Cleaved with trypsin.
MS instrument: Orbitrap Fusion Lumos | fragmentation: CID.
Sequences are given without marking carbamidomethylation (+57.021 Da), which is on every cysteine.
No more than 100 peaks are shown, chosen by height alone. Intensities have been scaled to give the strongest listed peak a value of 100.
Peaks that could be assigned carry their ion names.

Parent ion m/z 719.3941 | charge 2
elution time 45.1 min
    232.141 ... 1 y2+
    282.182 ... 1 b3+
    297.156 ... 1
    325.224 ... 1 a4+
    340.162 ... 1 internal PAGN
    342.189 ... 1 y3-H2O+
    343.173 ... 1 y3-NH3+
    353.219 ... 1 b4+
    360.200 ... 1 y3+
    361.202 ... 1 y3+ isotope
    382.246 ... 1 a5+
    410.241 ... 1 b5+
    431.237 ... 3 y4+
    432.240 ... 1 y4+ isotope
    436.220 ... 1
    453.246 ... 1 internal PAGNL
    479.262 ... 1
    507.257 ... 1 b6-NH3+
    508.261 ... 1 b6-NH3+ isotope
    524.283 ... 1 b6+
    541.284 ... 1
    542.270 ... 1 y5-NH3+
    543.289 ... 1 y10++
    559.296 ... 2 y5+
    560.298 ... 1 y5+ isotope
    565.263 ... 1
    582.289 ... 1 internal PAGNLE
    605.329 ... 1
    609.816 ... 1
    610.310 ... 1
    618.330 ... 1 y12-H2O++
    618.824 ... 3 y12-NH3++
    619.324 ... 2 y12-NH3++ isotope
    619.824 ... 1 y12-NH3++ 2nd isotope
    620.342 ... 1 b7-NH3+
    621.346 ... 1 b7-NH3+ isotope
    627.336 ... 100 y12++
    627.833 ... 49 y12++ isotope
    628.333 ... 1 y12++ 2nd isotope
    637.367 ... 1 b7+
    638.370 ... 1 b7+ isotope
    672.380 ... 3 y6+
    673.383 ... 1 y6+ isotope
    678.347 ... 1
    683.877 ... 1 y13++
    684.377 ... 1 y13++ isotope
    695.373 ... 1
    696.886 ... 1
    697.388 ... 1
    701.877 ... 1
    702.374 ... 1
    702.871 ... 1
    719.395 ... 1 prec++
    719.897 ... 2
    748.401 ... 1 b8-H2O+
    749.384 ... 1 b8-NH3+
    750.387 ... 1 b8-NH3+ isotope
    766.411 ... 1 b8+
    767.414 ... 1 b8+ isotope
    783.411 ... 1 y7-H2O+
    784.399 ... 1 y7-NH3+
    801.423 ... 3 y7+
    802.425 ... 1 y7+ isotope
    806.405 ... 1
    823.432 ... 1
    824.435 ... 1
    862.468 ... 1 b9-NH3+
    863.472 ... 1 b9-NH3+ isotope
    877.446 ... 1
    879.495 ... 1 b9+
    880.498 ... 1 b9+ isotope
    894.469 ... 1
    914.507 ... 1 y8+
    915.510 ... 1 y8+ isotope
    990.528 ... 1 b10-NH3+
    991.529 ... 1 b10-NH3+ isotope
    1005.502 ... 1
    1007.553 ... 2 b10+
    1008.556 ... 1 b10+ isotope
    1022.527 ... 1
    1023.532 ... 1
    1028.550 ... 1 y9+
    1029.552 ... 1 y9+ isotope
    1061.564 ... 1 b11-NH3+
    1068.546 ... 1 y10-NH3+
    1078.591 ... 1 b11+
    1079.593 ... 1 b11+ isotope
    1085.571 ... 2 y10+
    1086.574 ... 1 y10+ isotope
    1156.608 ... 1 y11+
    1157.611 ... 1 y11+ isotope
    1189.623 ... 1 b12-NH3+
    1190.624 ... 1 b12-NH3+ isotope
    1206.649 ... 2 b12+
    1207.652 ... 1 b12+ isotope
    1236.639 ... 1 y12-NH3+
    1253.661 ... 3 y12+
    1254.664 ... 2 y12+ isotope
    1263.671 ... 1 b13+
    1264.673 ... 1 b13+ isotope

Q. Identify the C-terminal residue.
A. Arginine (R).

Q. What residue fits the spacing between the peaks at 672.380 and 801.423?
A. Spacing 129.043 -> glutamate (E), residue mass 129.043.

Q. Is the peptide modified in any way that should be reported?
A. Negative.

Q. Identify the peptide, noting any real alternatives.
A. AIPAGNLELQAQGR
Conf.: confident, 99%
Other candidates: none close

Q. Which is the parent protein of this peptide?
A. Propanediol dehydratase-reactivating factor large subunit (pduG, O31043, Salmonella typhimurium), residues 258 to 271; it is shared, with other genes numbering 15.

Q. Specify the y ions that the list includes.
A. y2, y3, y4, y5, y6, y7, y8, y9, y10, y11, y12 and y13.

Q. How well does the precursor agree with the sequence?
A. Error in ppm: 0.0 (calculated m/z 719.3941).